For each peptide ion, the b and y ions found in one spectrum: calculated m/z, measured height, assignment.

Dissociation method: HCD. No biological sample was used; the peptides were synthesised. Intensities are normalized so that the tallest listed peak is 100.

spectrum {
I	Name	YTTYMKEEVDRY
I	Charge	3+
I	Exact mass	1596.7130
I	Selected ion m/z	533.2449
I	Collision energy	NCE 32
mz[182.08]=10 "y1"
mz[265.12]=62 "b2"
mz[338.18]=23 "y2"
mz[366.17]=10 "b3"
mz[453.21]=17 "y3"
mz[469.73]=33 "y7++"
mz[535.25]=50 "y8++"
mz[552.28]=30 "y4"
mz[616.78]=47 "y9++"
mz[667.31]=94 "y10++"
mz[681.32]=50 "y5"
mz[708.83]=11 "b11++"
mz[717.83]=69 "y11++"
mz[810.36]=100 "y6"
mz[917.41]=2 "b7"
mz[938.46]=75 "y7"
mz[1069.50]=58 "y8"
mz[1232.56]=12 "y9"
}

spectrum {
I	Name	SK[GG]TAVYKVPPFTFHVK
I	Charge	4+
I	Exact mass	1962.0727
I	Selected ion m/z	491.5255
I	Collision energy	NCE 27
mz[147.11]=14 "y1"
mz[192.12]=3 "y3++"
mz[246.18]=9 "y2"
mz[265.66]=5 "y4++"
mz[316.18]=10 "y5++"
mz[324.85]=3 "y8+++"
mz[330.18]=9 "b2"
mz[363.54]=4 "b9+++"
mz[383.24]=18 "y3"
mz[431.22]=8 "b3"
mz[438.24]=9 "y7++"
mz[446.75]=8 "b7++"
mz[486.77]=66 "y8++"
mz[496.28]=89 "b8++"
mz[502.26]=12 "b4"
mz[530.31]=43 "y4"
mz[536.30]=7 "y9++"
mz[544.81]=64 "b9++"
mz[545.31]=57 "y14+++"
mz[593.33]=19 "b10++"
mz[600.35]=5 "y10++"
mz[601.33]=18 "b5"
mz[606.33]=3 "b15+++"
mz[631.36]=100 "y5"
mz[666.87]=18 "b11++"
mz[681.88]=13 "y11++"
mz[717.39]=5 "b12++"
mz[731.42]=7 "y12++"
mz[764.39]=13 "b6"
mz[766.93]=4 "y13++"
mz[778.42]=24 "y6"
mz[817.46]=8 "y14++"
mz[875.48]=16 "y7"
mz[892.49]=4 "b7"
mz[972.53]=31 "y8"
mz[991.56]=5 "b8"
mz[1071.60]=4 "y9"
}

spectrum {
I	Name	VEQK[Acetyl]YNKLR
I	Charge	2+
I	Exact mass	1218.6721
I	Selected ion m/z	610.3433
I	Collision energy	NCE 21
mz[175.12]=11 "y1"
mz[229.12]=10 "b2"
mz[288.20]=8 "y2"
mz[357.18]=4 "b3"
mz[416.30]=3 "y3"
mz[432.26]=3 "y6++"
mz[496.29]=100 "y7++"
mz[527.28]=9 "b4"
mz[530.34]=10 "y4"
mz[560.81]=34 "y8++"
mz[690.35]=3 "b5"
mz[693.40]=24 "y5"
mz[863.51]=14 "y6"
mz[991.57]=24 "y7"
mz[1045.57]=10 "b8"
}

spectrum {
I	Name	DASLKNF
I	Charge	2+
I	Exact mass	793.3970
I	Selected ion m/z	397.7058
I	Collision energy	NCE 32
mz[166.09]=85 "y1"
mz[187.07]=100 "b2"
mz[274.10]=24 "b3"
mz[280.13]=35 "y2"
mz[408.22]=91 "y3"
mz[521.31]=20 "y4"
mz[608.34]=30 "y5"
mz[629.33]=22 "b6"
}

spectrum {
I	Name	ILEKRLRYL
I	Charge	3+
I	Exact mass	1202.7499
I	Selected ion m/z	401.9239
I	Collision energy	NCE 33
mz[295.17]=2 "y2"
mz[360.73]=1 "y5++"
mz[424.78]=32 "y6++"
mz[451.27]=2 "y3"
mz[489.30]=76 "y7++"
mz[545.84]=100 "y8++"
mz[564.35]=3 "y4"
}

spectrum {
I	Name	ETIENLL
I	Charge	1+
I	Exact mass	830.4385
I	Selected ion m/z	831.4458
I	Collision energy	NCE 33
mz[231.10]=100 "b2"
mz[245.19]=49 "y2"
mz[344.18]=86 "b3"
mz[473.22]=60 "b4"
mz[587.27]=58 "b5"
mz[700.35]=74 "b6"
}

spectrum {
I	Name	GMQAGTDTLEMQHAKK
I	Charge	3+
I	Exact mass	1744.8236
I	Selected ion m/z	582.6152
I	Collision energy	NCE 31
mz[147.11]=40 "y1"
mz[189.07]=30 "b2"
mz[275.21]=5 "y2"
mz[317.13]=22 "b3"
mz[346.24]=5 "y3"
mz[388.16]=5 "b4"
mz[483.30]=14 "y4"
mz[492.77]=10 "y8++"
mz[543.29]=25 "y9++"
mz[600.81]=25 "y10++"
mz[611.36]=6 "y5"
mz[651.33]=19 "y11++"
mz[679.84]=73 "y12++"
mz[715.36]=100 "y13++"
mz[742.40]=24 "y6"
mz[779.39]=30 "y14++"
mz[871.45]=33 "y7"
mz[984.53]=17 "y8"
mz[1085.58]=5 "y9"
mz[1358.67]=3 "y12"
}